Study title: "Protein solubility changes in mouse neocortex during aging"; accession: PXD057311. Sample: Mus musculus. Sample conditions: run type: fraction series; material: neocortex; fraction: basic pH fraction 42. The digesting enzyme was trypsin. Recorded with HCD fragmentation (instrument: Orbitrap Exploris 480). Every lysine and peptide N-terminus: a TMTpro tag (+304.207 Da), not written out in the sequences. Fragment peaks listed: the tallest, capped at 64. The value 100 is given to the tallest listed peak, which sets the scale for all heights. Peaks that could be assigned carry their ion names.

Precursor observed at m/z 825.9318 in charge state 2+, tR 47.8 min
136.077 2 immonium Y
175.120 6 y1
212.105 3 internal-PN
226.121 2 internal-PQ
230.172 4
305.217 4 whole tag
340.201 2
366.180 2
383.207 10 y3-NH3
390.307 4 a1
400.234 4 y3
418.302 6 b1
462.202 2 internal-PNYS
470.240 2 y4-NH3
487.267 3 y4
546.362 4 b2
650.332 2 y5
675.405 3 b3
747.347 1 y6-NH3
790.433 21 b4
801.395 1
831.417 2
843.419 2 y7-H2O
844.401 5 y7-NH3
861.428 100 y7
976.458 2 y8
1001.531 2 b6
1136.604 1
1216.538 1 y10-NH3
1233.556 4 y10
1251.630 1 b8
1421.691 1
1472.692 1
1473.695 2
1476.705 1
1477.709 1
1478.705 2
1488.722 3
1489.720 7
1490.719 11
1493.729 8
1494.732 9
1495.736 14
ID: LQEDPNYSPQR
P(correct): 99%
Runners-up: none close
Precursor mass error: +9.5 ppm
Backbone bonds with an ion: 8 of 10
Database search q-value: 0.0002
Source protein: Large proline-rich protein BAG6 (Bag6, Q9Z1R2)
Protein's organism: Mus musculus
Observed mass: 1649.849 Da